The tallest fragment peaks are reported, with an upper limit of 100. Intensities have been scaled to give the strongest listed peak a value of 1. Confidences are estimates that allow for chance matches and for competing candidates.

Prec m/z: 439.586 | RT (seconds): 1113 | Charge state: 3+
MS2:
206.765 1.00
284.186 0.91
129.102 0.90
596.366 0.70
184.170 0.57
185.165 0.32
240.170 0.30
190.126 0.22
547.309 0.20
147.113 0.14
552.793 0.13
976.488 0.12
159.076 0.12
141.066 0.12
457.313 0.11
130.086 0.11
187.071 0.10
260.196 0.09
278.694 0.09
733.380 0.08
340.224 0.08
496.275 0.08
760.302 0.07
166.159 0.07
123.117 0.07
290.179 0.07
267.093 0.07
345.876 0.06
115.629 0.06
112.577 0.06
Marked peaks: y1-H2O+ at 129.10; y1-NH3+ at 130.09; y1+ at 147.11; a2+ at 185.17; y2+ at 260.20; y5+ at 547.31; y11++ at 552.79; y7+ at 733.38; y10+ at 976.49
Best hit: VLKSGVGEGETLK (0.99)
PTMs: none | Theoretical neutral mass: 1315.7347 Da | Matched intensity: 30% | Protein match: S-layer protein (PFDSM3638_07005, A0A5C0XQN4) | Residues: 259-271 | Observed mass: 1315.736 Da

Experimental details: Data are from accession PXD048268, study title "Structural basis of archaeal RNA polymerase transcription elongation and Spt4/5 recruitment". Species: Pyrococcus furiosus. Recorded for this sample: strain: HisOnly; material: His-tag affinity eluate from cell lysate; genotype: plasmid expressing 6xHis-tag only; treatment: pulldown bait: His-tag only (control); time: 12 hours growth; medium: half-strength SME with yeast extract, peptone, pyruvate; setting: 95 °C, anaerobic. Digest: trypsin. The instrument in this experiment was Q Exactive HF.